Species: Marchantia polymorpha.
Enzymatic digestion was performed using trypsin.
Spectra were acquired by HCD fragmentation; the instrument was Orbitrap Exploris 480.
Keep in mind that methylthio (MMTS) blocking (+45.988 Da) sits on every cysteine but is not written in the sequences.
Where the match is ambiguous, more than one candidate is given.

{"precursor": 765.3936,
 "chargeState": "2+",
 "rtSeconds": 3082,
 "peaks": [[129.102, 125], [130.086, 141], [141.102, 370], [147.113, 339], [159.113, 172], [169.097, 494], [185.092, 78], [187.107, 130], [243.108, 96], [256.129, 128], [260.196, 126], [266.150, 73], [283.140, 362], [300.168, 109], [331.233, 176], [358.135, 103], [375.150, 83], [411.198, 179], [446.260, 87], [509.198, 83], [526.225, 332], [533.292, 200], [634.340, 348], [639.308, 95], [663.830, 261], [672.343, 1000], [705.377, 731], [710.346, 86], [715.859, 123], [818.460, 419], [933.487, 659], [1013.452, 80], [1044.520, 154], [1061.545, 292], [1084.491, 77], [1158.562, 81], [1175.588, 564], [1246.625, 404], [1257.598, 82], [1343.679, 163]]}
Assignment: VSPANQDIATSDAIK
Confidence in the match: very strong, 99%
Elemental formula: C64H108N18O25
Theoretical neutral mass: 1528.7733 Da
Matched intensity: 91%
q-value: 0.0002
Observed mass: 1528.773 Da
Cleavage: one end was not made by the enzyme
Residues the ladder does not order: none
Assignments: y1-18 = 129.10, y1-17 = 130.09, y1 = 147.11, a2 = 159.11, b2-18 = 169.10, internal SP = 185.09, b2 = 187.11, internal NQ = 243.11, internal SPA = 256.13, y2 = 260.20, b3-18 = 266.15, internal PAN = 283.14, y3 = 331.23, internal NQD = 358.14, internal ATSD = 375.15, internal PANQ = 411.20, y4 = 446.26, internal PANQD = 526.23, y5 = 533.29, y6 = 634.34, internal PANQDI = 639.31, y13-17^2+ = 663.83, y13^2+ = 672.34, y7 = 705.38, y14^2+ = 715.86, y8 = 818.46, y9 = 933.49, y10-17 = 1044.52, y10 = 1061.55, y11-17 = 1158.56, y11 = 1175.59, y12 = 1246.63, y13 = 1343.68